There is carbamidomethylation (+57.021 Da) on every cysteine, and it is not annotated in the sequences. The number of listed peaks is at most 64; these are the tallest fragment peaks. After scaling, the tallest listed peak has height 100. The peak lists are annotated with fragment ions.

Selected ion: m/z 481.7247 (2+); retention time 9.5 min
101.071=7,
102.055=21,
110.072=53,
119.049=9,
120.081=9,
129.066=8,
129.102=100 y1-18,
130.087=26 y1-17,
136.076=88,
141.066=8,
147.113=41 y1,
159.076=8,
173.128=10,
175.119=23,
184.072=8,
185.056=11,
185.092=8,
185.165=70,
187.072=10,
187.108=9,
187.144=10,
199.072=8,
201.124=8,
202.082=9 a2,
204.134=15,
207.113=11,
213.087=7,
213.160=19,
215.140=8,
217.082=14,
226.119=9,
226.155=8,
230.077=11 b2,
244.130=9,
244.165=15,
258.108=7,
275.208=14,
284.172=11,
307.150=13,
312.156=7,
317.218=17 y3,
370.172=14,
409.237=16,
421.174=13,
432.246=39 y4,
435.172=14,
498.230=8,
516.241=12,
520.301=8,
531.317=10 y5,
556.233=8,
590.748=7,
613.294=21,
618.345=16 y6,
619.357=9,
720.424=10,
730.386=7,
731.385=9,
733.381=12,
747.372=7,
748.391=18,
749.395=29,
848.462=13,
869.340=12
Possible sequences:
1. NDDSVN(deam)GIK (confidence 0.99)
Modified residues: deamidation on N6; Formula: C38H63N11O18; Intensity explained: 25%; Cleavages seen: 6 of 8; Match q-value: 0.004; From protein: N-terminal acetyltransferase A complex subunit NAT1 (NAT1, P12945); Residues: 481-489; Species: Saccharomyces cerevisiae; Neutral mass: 961.435 Da; Stretches of unproven order: N1-D2, G7-I8

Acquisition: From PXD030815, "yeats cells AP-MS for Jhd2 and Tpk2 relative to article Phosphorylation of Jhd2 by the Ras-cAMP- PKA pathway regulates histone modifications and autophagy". organism=Saccharomyces cerevisiae. Recorded for this sample: material: affinity-purified protein complexes from cell lysate; medium: YPD rich medium; time: grown to OD600 1.0; extract: anti-FLAG or IgG bead affinity purification, on-bead trypsin digest. Enzymatic digestion was performed using trypsin. The spectra come from Q Exactive HF, and fragmentation was by HCD.